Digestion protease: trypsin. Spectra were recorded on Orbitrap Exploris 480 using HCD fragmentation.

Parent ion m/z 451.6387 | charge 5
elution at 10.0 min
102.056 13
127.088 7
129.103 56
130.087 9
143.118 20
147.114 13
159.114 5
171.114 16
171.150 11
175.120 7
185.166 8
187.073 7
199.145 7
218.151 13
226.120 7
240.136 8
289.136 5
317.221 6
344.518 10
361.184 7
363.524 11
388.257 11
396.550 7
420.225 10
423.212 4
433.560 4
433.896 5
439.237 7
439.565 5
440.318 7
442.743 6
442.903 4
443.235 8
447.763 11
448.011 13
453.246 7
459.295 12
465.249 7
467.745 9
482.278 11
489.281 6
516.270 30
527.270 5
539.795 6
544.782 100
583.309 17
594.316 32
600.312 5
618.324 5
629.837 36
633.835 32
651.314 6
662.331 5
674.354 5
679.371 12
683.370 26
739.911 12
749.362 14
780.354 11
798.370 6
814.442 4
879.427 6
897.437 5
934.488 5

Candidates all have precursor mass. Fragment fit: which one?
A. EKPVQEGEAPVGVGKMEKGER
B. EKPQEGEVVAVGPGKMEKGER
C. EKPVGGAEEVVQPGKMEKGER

B, sequence EKPQEGEVVAVGPGKMEKGER. Matched b and y ions stand at 11 for A, 20 for B and 15 for C.

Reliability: almost certain, 99%
Marked peaks: 102.056 (a1) | 143.118 (internal VA-28) | 171.114 (internal VA) | 171.150 (internal VV-28) | 175.120 (y1) | 187.073 (internal EG) | 199.145 (internal VV) | 226.120 (internal PQ) | 240.136 (b2-18) | 344.518 (y9^3) | 361.184 (y3) | 363.524 (y10^3) | 396.550 (y11^3) | 420.225 (y12^3) | 439.237 (y7^2) | 453.246 (y13^3) | 465.249 (b4-18) | 467.745 (y8^2) | 489.281 (y4) | 516.270 (y9^2) | 544.782 (y10^2) | 594.316 (y11^2) | 600.312 (y5-18) | 618.324 (y5) | 629.837 (y12^2) | 651.314 (b6-18) | 679.371 (y13^2) | 749.362 (y6) | 780.354 (b7-18) | 798.370 (b7) | 879.427 (b8-18) | 897.437 (b8) | 934.488 (y8)